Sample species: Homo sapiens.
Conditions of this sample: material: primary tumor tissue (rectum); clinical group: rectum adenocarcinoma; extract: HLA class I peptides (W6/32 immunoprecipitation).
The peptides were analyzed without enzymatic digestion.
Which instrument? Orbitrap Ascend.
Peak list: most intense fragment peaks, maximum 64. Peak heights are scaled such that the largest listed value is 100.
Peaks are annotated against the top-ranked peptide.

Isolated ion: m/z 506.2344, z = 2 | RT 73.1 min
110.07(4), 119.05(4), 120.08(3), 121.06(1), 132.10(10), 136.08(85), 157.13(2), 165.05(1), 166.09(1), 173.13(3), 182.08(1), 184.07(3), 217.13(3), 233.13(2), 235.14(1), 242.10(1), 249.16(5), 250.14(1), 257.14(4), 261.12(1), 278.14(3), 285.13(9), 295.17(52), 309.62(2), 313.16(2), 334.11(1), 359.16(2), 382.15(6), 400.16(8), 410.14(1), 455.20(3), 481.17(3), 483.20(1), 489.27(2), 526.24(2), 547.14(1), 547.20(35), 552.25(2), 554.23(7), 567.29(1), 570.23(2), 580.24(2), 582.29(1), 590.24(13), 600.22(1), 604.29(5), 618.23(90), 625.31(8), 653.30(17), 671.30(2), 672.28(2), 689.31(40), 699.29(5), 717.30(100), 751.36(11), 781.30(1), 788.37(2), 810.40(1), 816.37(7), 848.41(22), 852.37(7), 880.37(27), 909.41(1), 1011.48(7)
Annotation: 110.07 = immonium H; 120.08 = immonium F; 132.10 = y1+; 136.08 = immonium Y; 257.14 = a2+; 285.13 = b2+; 295.17 = y2+; 309.62 = b5++; 334.11 = internal-DM[Oxidation]A; 359.16 = b6++; 382.15 = b3-H2O+; 400.16 = b3+; 410.14 = internal-FDM[Oxidation]; 481.17 = internal-FDM[Oxidation]A; 483.20 = b4-CH4SO+; 547.20 = b4+; 554.23 = b5-CH4SO+; 590.24 = a5+; 600.22 = b5-H2O+; 618.23 = b5+; 653.30 = b6-CH4SO+; 689.31 = a6+; 699.29 = b6-H2O+; 717.30 = b6+; 816.37 = b7-CH4SO+; 852.37 = a7+; 880.37 = b7+
Proposed peptide: HFDM[Oxidation]AVYL (0.99)
Mass error: +1.1 ppm; Share of listed intensity explained: 83%; Cleavages seen: 6 of 7; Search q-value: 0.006; Measured neutral mass: 1010.454 Da